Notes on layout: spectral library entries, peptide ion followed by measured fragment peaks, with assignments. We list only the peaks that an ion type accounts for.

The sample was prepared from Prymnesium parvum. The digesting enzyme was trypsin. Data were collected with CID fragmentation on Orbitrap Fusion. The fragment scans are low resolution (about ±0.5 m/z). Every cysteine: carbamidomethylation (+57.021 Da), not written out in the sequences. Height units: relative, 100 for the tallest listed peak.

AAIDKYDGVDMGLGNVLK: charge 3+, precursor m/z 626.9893
	530.4=100 <y5>
	700.4=83 <y7>
	675.3=34 <b13^2+>
	1048.5=30 <b10>
	643.4=28 <y6>
	590.3=26 <b11^2+>
	868.9=25 <y16^2+>
	867.0=23 <b17^2+>
	524.7=22 <b10^2+>
	933.5=22 <b9>
	618.8=21 <b12^2+>
	473.7=20 <y9^2+>
	946.5=19 <y9>
	531.3=17 <y5 isotope>
	810.4=16 <b16^2+>
	812.5=15 <y15^2+>
	831.4=14 <y8>
	416.3=12 <y8^2+>
	473.3=12 <y4>
	467.2=11 <b9^2+>
	666.3=10 <b13-H2O^2+>
	609.7=9 <b12-H2O^2+ or y12^2+>
	260.2=9 <y2>
	834.4=8 <b8>
	1236.6=8 <b12>
	703.9=7 <b14^2+>
	1049.5=6 <b10 isotope>
	832.5=5 <y8 isotope>
	934.5=5 <b9 isotope>
	947.4=5 <y9 isotope>
	760.9=4 <b15^2+>
	359.2=4 <y3>
	683.4=3 <y7-NH3>
	662.4=3 <b6>
	256.2=3 <b3>
How sure: firm, 99%

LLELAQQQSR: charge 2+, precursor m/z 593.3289
	584.8=100 <parent-H2O^2+>
	646.3=26 <y5>
	540.3=23 <b5>
	668.4=21 <b6>
	518.2=21 <y4>
	356.3=19 <b3>
	500.2=18 <y4-H2O>
	959.5=17 <y8>
	480.3=15 <y8^2+>
	390.2=14 <y3>
	227.2=14 <b2>
	830.4=14 <y7>
	717.2=13 <y6>
	469.2=10 <b4>
	1011.4=9 <b9>
	199.2=8 <a2>
	372.1=8 <y3-H2O>
	1012.5=7 <b9 isotope>
	262.1=6 <y2>
	924.5=6 <b8>
How sure: firm, 99%

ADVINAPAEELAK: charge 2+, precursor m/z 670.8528
	757.4=100 <y7>
	942.6=90 <y9>
	828.5=56 <y8>
	584.3=49 <b6>
	661.8=36 <parent-H2O^2+>
	286.1=25 <b3>
	399.2=22 <b4>
	567.2=22 <b6-NH3>
	513.3=19 <b5>
	1055.6=18 <y10>
	371.2=11 <a4>
	496.2=10 <b5-NH3>
	577.8=7 <y11^2+>
	943.4=4 <y9 isotope>
	331.3=4 <y3>
	460.2=4 <y4>
How sure: firm, 99%